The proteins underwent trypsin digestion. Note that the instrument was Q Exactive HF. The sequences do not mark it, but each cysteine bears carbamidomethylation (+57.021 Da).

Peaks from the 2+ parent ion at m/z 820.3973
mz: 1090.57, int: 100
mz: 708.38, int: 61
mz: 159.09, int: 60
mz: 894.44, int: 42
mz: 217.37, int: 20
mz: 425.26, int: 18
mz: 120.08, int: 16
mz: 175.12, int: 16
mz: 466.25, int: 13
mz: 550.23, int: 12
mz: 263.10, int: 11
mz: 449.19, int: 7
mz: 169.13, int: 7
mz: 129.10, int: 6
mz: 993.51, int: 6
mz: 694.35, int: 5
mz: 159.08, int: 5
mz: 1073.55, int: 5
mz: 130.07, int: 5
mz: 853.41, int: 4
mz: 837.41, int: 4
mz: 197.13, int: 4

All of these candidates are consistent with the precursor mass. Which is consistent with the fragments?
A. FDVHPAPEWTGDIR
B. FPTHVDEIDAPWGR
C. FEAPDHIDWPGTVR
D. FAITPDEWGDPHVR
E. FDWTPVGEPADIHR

(E)

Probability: 0.99
Peak assignments:
F immonium	120.08
W immonium	159.09
int PV-CO	169.13
y1	175.12
int PV	197.13
b2	263.10
y3	425.26
b3	449.19
b4	550.23
y6	708.38
y7	837.41
y8	894.44
y9	993.51
y10-NH3	1073.55
y10	1090.57